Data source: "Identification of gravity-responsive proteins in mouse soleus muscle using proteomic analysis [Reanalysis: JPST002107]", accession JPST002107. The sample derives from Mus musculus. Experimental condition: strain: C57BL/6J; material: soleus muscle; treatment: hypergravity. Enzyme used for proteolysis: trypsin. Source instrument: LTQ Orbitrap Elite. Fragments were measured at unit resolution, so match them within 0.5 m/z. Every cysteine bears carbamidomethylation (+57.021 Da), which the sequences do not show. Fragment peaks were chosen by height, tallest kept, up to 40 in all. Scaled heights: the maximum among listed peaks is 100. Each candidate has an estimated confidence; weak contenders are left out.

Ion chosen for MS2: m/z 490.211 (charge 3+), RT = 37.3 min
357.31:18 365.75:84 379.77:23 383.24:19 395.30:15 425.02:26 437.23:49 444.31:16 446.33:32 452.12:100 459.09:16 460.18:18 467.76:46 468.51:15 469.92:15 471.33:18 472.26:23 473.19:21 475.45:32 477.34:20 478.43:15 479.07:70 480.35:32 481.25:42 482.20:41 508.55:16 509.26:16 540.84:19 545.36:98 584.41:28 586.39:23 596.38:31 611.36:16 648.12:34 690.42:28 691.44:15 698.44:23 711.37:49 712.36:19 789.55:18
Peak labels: {"b5++": 379.77, "y6++": 425.02, "b6++": 437.23, "y9+++": 452.12, "y4": 596.38, "b9++": 648.12, "y5": 711.37, "y5 M+1": 712.36}
Call: N[+0.9840]RYWHDNCFR (0.90)
Modified residues: deamidation on N1; Elemental formula: C64H85N21O18S; Matched intensity: 27%; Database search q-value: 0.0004; Protein's organism: Mus musculus; Measured neutral mass: 1467.611 Da; Residues whose order the peaks leave open: R2-W4, N7-F9